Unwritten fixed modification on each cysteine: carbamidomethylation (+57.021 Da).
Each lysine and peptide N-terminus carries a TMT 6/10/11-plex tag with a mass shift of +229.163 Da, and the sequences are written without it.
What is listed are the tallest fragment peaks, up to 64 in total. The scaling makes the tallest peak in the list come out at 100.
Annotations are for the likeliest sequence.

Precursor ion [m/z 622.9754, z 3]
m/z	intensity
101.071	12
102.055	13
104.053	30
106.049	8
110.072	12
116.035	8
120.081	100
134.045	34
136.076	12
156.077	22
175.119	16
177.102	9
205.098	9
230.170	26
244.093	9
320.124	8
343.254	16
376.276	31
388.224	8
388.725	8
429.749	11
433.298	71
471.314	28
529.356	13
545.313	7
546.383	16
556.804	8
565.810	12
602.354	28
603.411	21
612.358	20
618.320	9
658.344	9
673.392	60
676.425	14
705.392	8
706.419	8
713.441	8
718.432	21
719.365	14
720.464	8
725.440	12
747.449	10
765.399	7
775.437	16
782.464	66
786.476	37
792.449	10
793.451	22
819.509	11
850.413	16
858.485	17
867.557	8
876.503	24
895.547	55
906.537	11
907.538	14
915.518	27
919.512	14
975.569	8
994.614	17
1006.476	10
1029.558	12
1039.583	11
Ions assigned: 134.045 is y1 +D | 343.254 is b1 +L | 471.314 is b2 +Q | 602.354 is b3 +M | 673.392 is b4 +A | 786.476 is b5 +I | 915.518 is b6 +E | 1029.558 is b7 +N | 116.035 is y1-H2O | 320.124 is int GFD | 101.071 is Imm-Q | 102.055 is Imm-E | 104.053 is Imm-M | 120.081 is Imm-F | 230.170 is cleaved tag
Suggested sequence: LQMAIENTQGFDGVD
Chance of being right: 0.99
Modified residues: only the fixed ones; Chemical formula: C77[13C]4H128N19[15N]O28S; Calculated mass: 1865.9032 Da; Matched intensity: 36%; Bond coverage: 8 of 14; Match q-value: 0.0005; Measured neutral mass: 1865.904 Da; Residues whose order the peaks leave open: T8-V14

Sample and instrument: The sample originates from Rattus norvegicus. Experimental condition: material: adenohypophysis; multiplexed conditions: negative control and GnRH (gonadorelin) treated. Protease: trypsin. The instrument in this experiment was Q Exactive HF; ions were fragmented by HCD.